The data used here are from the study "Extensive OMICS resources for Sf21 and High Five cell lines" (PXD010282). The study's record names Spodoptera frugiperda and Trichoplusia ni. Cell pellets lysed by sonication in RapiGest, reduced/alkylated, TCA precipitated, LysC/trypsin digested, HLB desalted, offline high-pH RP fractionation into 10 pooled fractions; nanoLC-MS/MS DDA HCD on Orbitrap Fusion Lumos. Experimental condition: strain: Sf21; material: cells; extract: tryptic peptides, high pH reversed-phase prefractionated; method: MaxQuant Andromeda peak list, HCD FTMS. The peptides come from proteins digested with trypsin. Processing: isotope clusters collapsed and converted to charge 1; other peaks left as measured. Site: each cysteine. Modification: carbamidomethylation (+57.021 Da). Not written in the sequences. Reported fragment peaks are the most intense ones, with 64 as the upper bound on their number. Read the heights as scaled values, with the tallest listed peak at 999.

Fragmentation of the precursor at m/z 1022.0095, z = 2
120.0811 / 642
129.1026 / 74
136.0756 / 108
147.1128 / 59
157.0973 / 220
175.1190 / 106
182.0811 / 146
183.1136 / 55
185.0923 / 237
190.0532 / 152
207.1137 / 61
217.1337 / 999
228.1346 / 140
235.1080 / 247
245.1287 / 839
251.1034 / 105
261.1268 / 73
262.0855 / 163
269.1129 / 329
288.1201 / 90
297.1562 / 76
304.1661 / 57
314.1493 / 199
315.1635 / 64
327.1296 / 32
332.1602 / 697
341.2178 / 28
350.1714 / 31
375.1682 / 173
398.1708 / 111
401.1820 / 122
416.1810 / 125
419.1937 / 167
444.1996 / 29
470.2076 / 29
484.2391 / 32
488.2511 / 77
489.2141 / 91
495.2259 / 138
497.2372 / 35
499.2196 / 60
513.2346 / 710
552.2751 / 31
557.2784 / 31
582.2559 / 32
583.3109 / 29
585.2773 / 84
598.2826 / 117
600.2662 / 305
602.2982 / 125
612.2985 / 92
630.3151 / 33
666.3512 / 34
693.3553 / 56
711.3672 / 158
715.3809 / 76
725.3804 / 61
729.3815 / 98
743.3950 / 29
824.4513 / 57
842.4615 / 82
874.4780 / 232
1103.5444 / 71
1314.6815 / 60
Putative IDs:
#1 VGASEATLLNM[+15.9949]LNISPFSY (99%)
PTMs: oxidation on M11 | Molecular formula: C91H143N21O30S | Intensity explained: 82% | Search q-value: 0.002 | Order not shown by the fragments: V1-G2, E5-L8, N10-M11, L12-I14
Interpreted peaks: 217.1337 int PF-CO, 245.1287 int PF, 513.2346 y4, 332.1602 int SPF, 120.0811 immonium F, 269.1129 y2, 600.2662 y5, 235.1080 int FS, 185.0923 int SP, 157.0973 b2, 314.1493 int SPF-H2O, 375.1682 int LNM[+15.9949], 419.1937 int SPFS, 262.0855 int NM[+15.9949], 711.3672 b8-H2O, 182.0811 y1, 228.1346 b3, 495.2259 y4-H2O, 416.1810 y3, 598.2826 b7-H2O, 398.1708 y3-H2O, 136.0756 immonium Y, 251.1034 y2-H2O, 729.3815 b8, 489.2141 int NM[+15.9949]LN, 288.1201 int ASE, 842.4615 b9, 488.2511 int LLNM[+15.9949], 297.1562 b4-H2O, 129.1026 a2, 261.1268 int M[+15.9949]L, 1103.5444 b11, 315.1635 b4, 207.1137 int FS-CO, 824.4513 b9-H2O, 497.2372 b6-H2O, 582.2559 y5-H2O, 341.2178 int LLN